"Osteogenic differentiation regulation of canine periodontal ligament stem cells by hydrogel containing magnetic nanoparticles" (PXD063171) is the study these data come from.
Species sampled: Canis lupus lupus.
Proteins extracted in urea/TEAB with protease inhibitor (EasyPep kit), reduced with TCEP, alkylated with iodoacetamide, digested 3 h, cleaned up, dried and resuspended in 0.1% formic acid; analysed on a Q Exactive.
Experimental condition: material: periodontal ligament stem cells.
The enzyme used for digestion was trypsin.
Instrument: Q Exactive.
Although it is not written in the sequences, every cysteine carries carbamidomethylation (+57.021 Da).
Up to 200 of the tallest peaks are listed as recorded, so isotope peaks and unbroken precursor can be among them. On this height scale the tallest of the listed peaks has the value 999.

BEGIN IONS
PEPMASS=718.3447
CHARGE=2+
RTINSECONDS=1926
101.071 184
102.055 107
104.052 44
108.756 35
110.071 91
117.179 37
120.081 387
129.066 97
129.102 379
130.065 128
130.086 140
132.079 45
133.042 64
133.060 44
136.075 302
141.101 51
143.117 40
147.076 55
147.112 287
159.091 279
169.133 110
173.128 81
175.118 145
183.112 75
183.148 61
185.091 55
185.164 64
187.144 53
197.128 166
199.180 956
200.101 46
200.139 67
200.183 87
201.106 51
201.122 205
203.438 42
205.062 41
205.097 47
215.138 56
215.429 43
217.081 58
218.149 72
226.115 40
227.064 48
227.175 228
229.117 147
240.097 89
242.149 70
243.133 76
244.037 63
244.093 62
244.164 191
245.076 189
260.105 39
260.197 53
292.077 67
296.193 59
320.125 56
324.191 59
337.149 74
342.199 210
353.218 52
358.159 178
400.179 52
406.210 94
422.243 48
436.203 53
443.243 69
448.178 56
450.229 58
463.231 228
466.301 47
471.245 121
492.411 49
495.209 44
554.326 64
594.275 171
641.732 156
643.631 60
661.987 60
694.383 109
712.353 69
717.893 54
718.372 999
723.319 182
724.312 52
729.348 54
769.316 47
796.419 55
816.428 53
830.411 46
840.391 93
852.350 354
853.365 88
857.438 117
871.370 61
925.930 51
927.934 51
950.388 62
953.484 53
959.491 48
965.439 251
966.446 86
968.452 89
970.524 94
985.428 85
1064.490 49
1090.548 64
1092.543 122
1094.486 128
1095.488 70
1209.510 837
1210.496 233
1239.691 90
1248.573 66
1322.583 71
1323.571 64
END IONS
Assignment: LIDEIEEMGGMAK
Confidence: very strong
Alternative assignments: nothing close
Molecular formula: C60H102N14O22S2 | Calculated mass: 1434.6735 Da | Matched intensity: 40% | Cleavages seen: 11 of 12 | Protein: Methylmalonyl-CoA mutase, mitochondrial (MMUT, A0A8C0MC30) | Organism: Canis lupus
Assigned peaks: 102.06 Imm-E, 104.05 Imm-M, 129.10 y1-H2O+, 130.09 y1-NH3+, 147.11 y1+, 199.18 a2+, 200.14 y2-H2O+, 200.18 a2+ 13C, 201.12 y2-NH3+, 218.15 y2+, 227.18 b2+, 260.11 internal GMA, 324.19 b3-H2O+, 342.20 b3+, 358.16 internal IDE, 406.21 y4+, 463.23 y5+, 471.25 b4+, 594.28 y6+, 723.32 y7+, 852.35 y8+, 965.44 y9+, 966.45 y9+ 13C, 1094.49 y10+, 1095.49 y10+ 13C, 1209.51 y11+, 1322.58 y12+